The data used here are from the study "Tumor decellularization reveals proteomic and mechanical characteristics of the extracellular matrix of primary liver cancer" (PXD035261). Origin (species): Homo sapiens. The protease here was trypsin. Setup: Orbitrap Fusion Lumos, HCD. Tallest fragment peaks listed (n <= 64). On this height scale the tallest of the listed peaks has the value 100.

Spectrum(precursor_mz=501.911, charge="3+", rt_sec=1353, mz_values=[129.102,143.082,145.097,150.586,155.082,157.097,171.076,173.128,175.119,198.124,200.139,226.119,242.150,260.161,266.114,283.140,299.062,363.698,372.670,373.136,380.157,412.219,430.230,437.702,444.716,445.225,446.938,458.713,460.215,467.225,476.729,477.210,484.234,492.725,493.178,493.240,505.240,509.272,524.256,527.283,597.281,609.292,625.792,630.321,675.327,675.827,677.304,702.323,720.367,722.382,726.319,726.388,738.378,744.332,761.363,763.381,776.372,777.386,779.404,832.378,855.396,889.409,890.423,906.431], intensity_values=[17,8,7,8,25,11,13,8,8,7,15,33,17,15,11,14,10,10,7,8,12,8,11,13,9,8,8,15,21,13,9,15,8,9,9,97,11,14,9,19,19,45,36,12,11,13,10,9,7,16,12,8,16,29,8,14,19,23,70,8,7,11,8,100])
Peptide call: GPVGPSGPPGKDGTSGH
Confidence: 0.85
Other possibilities: other - 0.15
Modified residues: none
Share of listed intensity explained: 12%
Neutral mass: 1502.711 Da
Termini: one end was not made by the enzyme
Fragment assignments:
y9	855.396
y10^2	476.729
y11^2	505.240
y13^2	597.281
y14^2	625.792
y15^2	675.327
b2	155.082
y15^2+i	675.827